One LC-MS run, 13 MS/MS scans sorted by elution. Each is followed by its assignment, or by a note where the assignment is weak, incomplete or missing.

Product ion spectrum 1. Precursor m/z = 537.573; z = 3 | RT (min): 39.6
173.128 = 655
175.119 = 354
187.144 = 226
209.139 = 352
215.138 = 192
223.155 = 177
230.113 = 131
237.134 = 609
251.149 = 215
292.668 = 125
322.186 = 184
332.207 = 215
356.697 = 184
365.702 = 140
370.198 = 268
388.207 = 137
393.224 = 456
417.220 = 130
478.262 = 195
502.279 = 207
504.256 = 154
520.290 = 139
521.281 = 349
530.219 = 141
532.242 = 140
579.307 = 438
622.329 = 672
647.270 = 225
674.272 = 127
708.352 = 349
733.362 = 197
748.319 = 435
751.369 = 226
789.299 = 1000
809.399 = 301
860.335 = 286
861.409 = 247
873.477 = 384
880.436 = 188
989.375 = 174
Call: EREDSGDAETQAFR
Estimated confidence: secure, 99%
Modifications: none
Bonds covered: 9 of 13
Precursor neutral mass: 1609.697 Da
Order taken from the database: E1-D4, S5-G6
Annotation:
- y1, 175.119
- y2, 322.186
- y3, 393.224
- y4-NH3, 504.256
- y4, 521.281
- b4, 530.219
- y10-H2O 2+, 532.242
- y5, 622.329
- b6, 674.272
- y6-H2O, 733.362
- y6, 751.369
- b7, 789.299
- b8, 860.335
- b9, 989.375
Likely co-fragmented peptide: HIHITQATETTTTR [z=3] - b2 251.149, b3 388.207, y4 478.262, y5 579.307, y6 708.352, y7 809.399, y8 880.436

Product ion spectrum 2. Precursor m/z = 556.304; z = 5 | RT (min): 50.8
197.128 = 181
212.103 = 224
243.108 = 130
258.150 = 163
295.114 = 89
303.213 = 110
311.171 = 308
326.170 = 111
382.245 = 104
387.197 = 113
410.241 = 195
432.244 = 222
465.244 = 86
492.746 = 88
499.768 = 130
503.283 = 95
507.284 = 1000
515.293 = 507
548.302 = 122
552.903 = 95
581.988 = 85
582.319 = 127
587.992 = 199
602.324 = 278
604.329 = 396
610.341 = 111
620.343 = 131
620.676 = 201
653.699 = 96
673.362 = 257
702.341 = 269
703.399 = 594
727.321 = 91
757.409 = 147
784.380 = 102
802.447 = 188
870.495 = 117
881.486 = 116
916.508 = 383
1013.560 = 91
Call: EPTQKPSPHPVKPLTAAPVEASPDRK
Estimated confidence: uncertain, 60%
Next best: something unlisted (uncertain, 40%)
Precursor neutral mass: 2776.484 Da
Annotation:
- y4 2+, 258.150
- y2, 303.213
- internal PVE, 326.170
- b9-H2O 2+, 492.746
- y9 2+, 499.768
- y4, 515.293
- prec-NH3 5+, 552.903
- y5, 602.324
- y6, 673.362
- b17-H2O 2+, 881.486
Likely co-fragmented peptide: VPNVVTAPTSK [z=2] - b2 197.128, b3 311.171, b4 410.241, y4 432.244, y5 503.283, y6 604.329, y7 703.399, y9 916.508, y10 1013.560

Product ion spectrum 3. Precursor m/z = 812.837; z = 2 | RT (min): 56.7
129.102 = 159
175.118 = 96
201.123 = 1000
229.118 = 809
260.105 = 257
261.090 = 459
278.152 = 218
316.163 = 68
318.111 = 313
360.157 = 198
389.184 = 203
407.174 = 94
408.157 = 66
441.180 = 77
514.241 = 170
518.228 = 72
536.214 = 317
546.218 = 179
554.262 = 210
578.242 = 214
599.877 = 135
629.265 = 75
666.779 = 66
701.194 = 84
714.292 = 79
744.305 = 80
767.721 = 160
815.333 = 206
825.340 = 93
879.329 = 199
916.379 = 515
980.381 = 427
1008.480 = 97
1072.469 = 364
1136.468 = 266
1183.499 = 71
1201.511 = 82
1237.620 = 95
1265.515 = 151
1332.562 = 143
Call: DIMEGVTADDHM(+15.99)M(+15.99)K
Estimated confidence: secure, 99%
Modifications: oxidation on M12 and oxidation on M13
Bonds covered: 8 of 13
Precursor neutral mass: 1623.659 Da
Order taken from the database: D1-I2, A8-D10, M12-K14
Annotation:
- y1-H2O, 129.102
- a2, 201.123
- b2, 229.118
- internal ME, 261.090
- internal MEG, 318.111
- b3, 360.157
- y3, 441.180
- y4-CH4SO, 514.241
- a5, 518.228
- b5, 546.218
- y4, 578.242
- y5-CH4SO, 629.265
- y7-CH4SO, 815.333
- y7, 879.329
- y8-CH4SO, 916.379
- y8, 980.381
- y10-CH4SO, 1072.469
- y10, 1136.468
- y11-CH4SO, 1201.511
- y11, 1265.515

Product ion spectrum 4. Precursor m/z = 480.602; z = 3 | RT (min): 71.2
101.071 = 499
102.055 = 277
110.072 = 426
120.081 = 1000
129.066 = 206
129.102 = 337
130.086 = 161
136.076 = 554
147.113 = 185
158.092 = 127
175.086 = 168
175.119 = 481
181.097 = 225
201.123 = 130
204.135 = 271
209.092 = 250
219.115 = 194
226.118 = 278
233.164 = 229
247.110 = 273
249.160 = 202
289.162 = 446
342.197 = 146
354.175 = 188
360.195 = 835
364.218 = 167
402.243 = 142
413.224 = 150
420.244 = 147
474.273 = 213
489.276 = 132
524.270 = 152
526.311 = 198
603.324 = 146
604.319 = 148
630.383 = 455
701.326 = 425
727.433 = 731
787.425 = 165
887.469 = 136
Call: M(+15.99)VIPQQPPLTATK
Estimated confidence: secure, 99%
Modifications: oxidation on M1
Bonds covered: 6 of 12
Precursor neutral mass: 1438.784 Da
Order taken from the database: M1-V2, P4-Q6, P8-L9, T10-T12
Annotation:
- imm. Q, 101.071
- y1-H2O, 129.102
- y1-NH3, 130.086
- y1, 147.113
- a2, 219.115
- b2, 247.110
- internal PQQ, 354.175
- b3, 360.195
- y7 2+, 364.218
- y4, 420.244
- y6, 630.383
- y7, 727.433

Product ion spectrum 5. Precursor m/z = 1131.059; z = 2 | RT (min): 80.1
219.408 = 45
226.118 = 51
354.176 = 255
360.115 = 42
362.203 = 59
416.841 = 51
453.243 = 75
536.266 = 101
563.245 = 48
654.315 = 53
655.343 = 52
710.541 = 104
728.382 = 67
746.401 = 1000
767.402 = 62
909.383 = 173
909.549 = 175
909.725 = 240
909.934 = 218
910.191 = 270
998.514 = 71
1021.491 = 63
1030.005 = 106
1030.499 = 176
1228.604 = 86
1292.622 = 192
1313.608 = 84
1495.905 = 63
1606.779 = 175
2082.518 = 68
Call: TTPGAQVSNLGM(+15.99)ENVPLSSTNK
Estimated confidence: probable, 90%
Modifications: oxidation on M12
Bonds covered: 6 of 21
Precursor neutral mass: 2260.103 Da
Order taken from the database: P3-V7, S8-L10, G11-V15, P16-L17, T20-K22
Annotation:
- internal PGA, 226.118
- internal PGAQ, 354.176
- y3, 362.203
- internal PGAQV, 453.243
- y5, 536.266
- b7, 655.343
- y7-H2O, 728.382
- y7, 746.401
- y20-NH3 2+, 1021.491
- y20 2+, 1030.005
- y20 2+ iso1, 1030.499
- y12, 1292.622
- y15, 1606.779

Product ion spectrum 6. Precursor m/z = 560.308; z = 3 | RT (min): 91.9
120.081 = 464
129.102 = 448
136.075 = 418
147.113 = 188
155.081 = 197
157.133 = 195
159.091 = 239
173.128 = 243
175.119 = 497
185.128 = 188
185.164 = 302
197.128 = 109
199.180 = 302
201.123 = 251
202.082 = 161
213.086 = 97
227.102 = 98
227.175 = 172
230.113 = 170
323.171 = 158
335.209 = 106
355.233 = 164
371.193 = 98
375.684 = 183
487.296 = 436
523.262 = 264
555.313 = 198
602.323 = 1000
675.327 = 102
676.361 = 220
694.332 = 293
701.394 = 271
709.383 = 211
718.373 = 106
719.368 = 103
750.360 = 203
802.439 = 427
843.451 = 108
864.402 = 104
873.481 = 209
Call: LLQEAPGPATVDALQR
Estimated confidence: secure, 99%
Modifications: none
Bonds covered: 10 of 15
Precursor neutral mass: 1677.902 Da
Order taken from the database: E4-A5, P6-G7, A13-Q15
Annotation:
- internal PG, 155.081
- internal AL-CO, 157.133
- internal TV-CO, 173.128
- y1, 175.119
- internal AL, 185.128
- a2, 199.180
- internal TV, 201.123
- b2, 227.175
- internal APGP, 323.171
- b3, 355.233
- internal LQE, 371.193
- y4, 487.296
- b5, 555.313
- y5, 602.323
- y6, 701.394
- b7, 709.383
- y7, 802.439
- y8, 873.481

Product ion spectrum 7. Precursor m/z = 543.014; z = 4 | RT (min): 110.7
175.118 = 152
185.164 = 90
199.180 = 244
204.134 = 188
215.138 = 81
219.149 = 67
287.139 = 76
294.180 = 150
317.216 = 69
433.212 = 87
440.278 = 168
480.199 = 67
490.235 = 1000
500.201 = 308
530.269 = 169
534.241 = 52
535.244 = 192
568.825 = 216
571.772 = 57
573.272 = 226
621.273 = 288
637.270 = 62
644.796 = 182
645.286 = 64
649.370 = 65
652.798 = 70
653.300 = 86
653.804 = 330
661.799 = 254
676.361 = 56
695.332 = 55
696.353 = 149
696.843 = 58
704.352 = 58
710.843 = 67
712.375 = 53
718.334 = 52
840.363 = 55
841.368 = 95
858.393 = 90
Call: ELM(+15.99)THHVHTYGLIMGGSNR
Estimated confidence: favoured, 80%
Next best: ELMTHHVHTYGLIM(+15.99)GGSNR (outside chance, 10%)
Localization is not certain.
Precursor neutral mass: 2168.027 Da
Annotation under the best match:
- y1, 175.118
- a2, 215.138
- y4, 433.212
- y5, 490.235
- y6, 621.273
- y12-NH3 2+, 644.796
- b11-H2O 2+, 652.798
- b11-H2O 2+ iso1, 653.300
- b11 2+, 661.799
- b12 2+, 718.334

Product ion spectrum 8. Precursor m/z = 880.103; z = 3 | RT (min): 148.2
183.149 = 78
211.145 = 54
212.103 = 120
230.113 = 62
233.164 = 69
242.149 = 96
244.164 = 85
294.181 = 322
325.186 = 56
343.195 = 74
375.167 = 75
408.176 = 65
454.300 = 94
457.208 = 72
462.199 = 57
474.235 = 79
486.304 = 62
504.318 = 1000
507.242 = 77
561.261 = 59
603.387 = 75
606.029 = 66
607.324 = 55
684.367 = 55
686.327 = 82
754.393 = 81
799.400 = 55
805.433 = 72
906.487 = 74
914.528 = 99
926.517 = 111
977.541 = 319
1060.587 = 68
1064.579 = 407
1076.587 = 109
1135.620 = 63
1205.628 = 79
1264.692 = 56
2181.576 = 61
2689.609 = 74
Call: QTIMETLEQGPM(+15.99)QASPNYVPIFK
Estimated confidence: probable, 90%
Modifications: oxidation on M12
Bonds covered: 10 of 22
Precursor neutral mass: 2637.287 Da
Order taken from the database: Q1-T2, E5-G10, P11-Q13, P16-Y18, P20-I21, F22-K23
Annotation:
- internal PI-CO, 183.149
- internal PI, 211.145
- b2-H2O, 212.103
- b2, 230.113
- y2, 294.181
- b3-H2O, 325.186
- b3, 343.195
- internal PNY, 375.167
- b4-NH3, 457.208
- b4, 474.235
- y4-H2O, 486.304
- y4, 504.318
- y5, 603.387
- internal PNYVPI, 684.367
- b6-H2O, 686.327
- y13 2+, 754.393
- b7-H2O, 799.400
- y8, 977.541
- y9, 1064.579
- y10, 1135.620
Likely co-fragmented peptide: SQVM(+15.99)DEATALQLQEGLTSIEEVTK [z=3] - b4 462.199, y7 805.433, y10 1076.587, y11 1205.628

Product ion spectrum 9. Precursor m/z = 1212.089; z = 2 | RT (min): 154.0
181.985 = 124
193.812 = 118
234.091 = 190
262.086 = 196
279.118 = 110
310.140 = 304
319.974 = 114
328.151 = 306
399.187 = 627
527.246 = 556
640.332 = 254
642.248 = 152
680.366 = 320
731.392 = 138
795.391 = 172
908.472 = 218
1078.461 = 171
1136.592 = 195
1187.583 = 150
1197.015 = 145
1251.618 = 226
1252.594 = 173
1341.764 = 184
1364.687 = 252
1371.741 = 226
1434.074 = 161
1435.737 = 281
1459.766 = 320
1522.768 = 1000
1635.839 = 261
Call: C(+57.02)TPTEAQLSAIDDLIDSM(+15.99)SLVK
Estimated confidence: probable, 90%
Modifications: carbamidomethylation on C1 and oxidation on M18
Bonds covered: 10 of 21
Precursor neutral mass: 2422.163 Da
Order taken from the database: C1-T2, P3-Q7, D13-L14, S17-K22
Annotation:
- a2, 234.091
- b2, 262.086
- internal PTE-H2O, 310.140
- internal PTE, 328.151
- internal PTEA, 399.187
- internal PTEAQ, 527.246
- internal PTEAQL, 640.332
- b6-H2O, 642.248
- y6, 680.366
- y7-CH4SO, 731.392
- y7, 795.391
- y8, 908.472
- y10, 1136.592
- y11, 1251.618
- y12, 1364.687
- y13-CH4SO, 1371.741
- y13, 1435.737
- y14, 1522.768
- y15, 1635.839

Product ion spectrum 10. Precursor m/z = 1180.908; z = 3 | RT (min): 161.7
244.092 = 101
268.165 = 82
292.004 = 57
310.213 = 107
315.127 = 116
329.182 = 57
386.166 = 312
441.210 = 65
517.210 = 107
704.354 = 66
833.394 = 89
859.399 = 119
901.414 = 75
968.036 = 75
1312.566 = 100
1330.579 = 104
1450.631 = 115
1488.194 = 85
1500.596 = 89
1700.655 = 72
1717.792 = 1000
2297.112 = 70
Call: NEAAMPTADAGSTLPVIAIPGIMEDELEQTGAEAK
Estimated confidence: probable, 90%
Modifications: none
Bonds covered: 9 of 34
Precursor neutral mass: 3539.702 Da
Order taken from the database: N1-E2, P6-L14, P15-I19, P20-I22, M23-L27, Q29-K35
Annotation:
- b2, 244.092
- internal IPG, 268.165
- internal LPV, 310.213
- b3, 315.127
- y3-H2O, 329.182
- b4, 386.166
- b5, 517.210
- y7, 704.354
- y8, 833.394
- y16 2+, 859.399
- b14-H2O, 1312.566
- b14, 1330.579
- y13, 1450.631
- y16, 1717.792

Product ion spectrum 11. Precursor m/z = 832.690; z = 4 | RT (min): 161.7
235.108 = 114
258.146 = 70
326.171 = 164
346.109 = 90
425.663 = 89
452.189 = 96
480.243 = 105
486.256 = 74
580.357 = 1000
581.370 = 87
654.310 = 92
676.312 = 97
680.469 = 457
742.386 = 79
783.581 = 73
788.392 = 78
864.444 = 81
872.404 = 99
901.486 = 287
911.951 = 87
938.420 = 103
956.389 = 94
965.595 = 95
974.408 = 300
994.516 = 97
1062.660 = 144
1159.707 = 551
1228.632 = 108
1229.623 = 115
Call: TEADTEQQALPLPDLAEQFAPPDVAPPLLIK
Estimated confidence: uncertain, 60%
Next best: something unlisted (uncertain, 40%)
Precursor neutral mass: 3326.731 Da
Annotation:
- internal LPD, 326.171
- internal PPDVA, 480.243
- y11 2+, 580.357
- internal PDLAEQ, 654.310
- y6, 680.469
- b9-H2O, 956.389
- y9, 965.595
- b9, 974.408
- y10, 1062.660
- y11, 1159.707

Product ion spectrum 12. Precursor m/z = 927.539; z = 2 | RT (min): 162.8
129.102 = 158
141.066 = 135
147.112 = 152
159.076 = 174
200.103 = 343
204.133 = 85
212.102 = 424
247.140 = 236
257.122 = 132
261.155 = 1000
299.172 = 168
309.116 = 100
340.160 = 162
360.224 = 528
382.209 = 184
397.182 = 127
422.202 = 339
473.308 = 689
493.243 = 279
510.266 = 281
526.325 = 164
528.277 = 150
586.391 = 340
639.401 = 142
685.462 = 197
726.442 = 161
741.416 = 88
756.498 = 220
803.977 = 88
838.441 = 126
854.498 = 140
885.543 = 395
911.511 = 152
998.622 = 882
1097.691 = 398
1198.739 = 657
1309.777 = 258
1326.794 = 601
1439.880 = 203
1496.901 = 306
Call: GTAQGLQTVLEAVILVGGK
Estimated confidence: secure, 99%
Modifications: none
Bonds covered: 16 of 18
Precursor neutral mass: 1853.063 Da
Order taken from the database: G1-T2, A3-Q4
Annotation:
- y1-H2O, 129.102
- b2-H2O, 141.066
- y1, 147.112
- b2, 159.076
- internal AQ, 200.103
- y2, 204.133
- b3-H2O, 212.102
- internal AQG, 257.122
- y3, 261.155
- internal QGL, 299.172
- b4-H2O, 340.160
- y4, 360.224
- b5-H2O, 397.182
- y5, 473.308
- b6-H2O, 510.266
- b6, 528.277
- y6, 586.391
- y7, 685.462
- y8, 756.498
- y16-H2O 2+, 803.977
- b9-H2O, 838.441
- y9, 885.543
- y10, 998.622
- y11, 1097.691
- y12, 1198.739
- y13-NH3, 1309.777
- y13, 1326.794
- y14, 1439.880
- y15, 1496.901

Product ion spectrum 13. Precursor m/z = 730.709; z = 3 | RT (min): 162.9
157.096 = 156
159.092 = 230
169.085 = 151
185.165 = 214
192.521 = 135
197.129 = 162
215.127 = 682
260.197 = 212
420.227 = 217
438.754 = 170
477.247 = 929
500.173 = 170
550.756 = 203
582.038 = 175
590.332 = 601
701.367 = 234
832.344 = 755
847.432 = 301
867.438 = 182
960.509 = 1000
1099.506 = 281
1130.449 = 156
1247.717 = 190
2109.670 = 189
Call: SPYSGPQDLATLLEQIGC(+57.02)LK
Estimated confidence: probable, 90%
Modifications: carbamidomethylation on C18
Bonds covered: 7 of 19
Precursor neutral mass: 2189.105 Da
Order taken from the database: S1-D8, L9-L12, E14-Q15, L19-K20
Annotation:
- a2, 157.096
- y2, 260.197
- y3, 420.227
- y4, 477.247
- y5, 590.332
- y6-NH3, 701.367
- b8, 832.344
- y7, 847.432
- y8, 960.509
- b11-H2O, 1099.506

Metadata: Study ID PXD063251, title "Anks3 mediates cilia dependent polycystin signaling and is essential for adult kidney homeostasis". Source species: Mus musculus. Recorded for this sample: strain: Pkd1 flox/flox; Pax8rtTA; TetOCre; material: primary kidney cell culture; extract: anti-Anks3 immunoprecipitate, 75 kDa gel band. The digest was prepared with trypsin. Acquired on Q Exactive Plus.